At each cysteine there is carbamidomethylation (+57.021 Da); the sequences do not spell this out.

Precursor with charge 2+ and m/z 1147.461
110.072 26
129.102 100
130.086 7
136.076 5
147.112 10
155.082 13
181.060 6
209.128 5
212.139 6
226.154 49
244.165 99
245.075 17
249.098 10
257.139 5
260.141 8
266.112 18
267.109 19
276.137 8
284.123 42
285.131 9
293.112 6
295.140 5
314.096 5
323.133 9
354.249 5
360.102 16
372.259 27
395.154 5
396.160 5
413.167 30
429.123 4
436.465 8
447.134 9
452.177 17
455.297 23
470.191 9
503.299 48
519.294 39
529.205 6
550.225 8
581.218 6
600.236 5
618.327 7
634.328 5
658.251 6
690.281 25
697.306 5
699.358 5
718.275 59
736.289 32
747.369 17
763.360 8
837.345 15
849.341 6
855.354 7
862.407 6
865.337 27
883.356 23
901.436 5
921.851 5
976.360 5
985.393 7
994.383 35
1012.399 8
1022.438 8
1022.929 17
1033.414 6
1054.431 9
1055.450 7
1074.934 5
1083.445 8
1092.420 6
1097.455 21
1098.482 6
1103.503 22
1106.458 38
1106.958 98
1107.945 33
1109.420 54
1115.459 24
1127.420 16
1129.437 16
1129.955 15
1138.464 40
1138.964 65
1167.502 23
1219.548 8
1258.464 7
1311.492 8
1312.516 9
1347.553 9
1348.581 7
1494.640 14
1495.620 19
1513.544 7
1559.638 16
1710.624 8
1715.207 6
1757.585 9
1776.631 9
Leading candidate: EGPGEEHFEDM[Oxidation]ASDEDMKPK [0.60]; or EGPGEEHFEDMASDEDM[Oxidation]KPK [0.40]
Localization is not certain.
Taxon: Homo sapiens
Precursor neutral mass: 2292.907 Da
Labelled peaks for the leading candidate:
147.112	y1+ +K
244.165	y2+ +P
372.259	y3+ +K
503.299	y4+ +M
618.327	y5+ +D
747.369	y6+ +E
1167.502	y10+
1054.431	y18++
284.123	b3+ +EGP
470.191	b5+ +GE
736.289	b7+ +EH
883.356	b8+ +F
1012.399	b9+ +E
1127.420	b10+ +D
129.102	y1-H2O+
130.086	y1-NH3+
226.154	y2-H2O+
354.249	y3-H2O+
1103.503	y10-CH4SO+
1494.640	y13-CH4SO+
1022.438	y18-CH4SO++
266.112	b3-H2O+
323.133	b4-H2O+
452.177	b5-H2O+
581.218	b6-H2O+
718.275	b7-H2O+
994.383	b9-H2O+
1109.420	b10-H2O+
1115.459	prec-CH4SO++
1138.464	prec-H2O++
155.082	int. GP
245.075	int. ED
249.098	int. EH-H2O
260.141	int. MK
267.109	int. EH
360.102	int. DED
413.167	int. PGEE
447.134	int. SDED
529.205	int. HFED
550.225	int. PGEEH
110.072	imm. H
1138.964	prec-H2O++ 13C

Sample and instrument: The specimen is from Homo sapiens. The enzyme used for digestion was trypsin. Fragment ions were generated by HCD.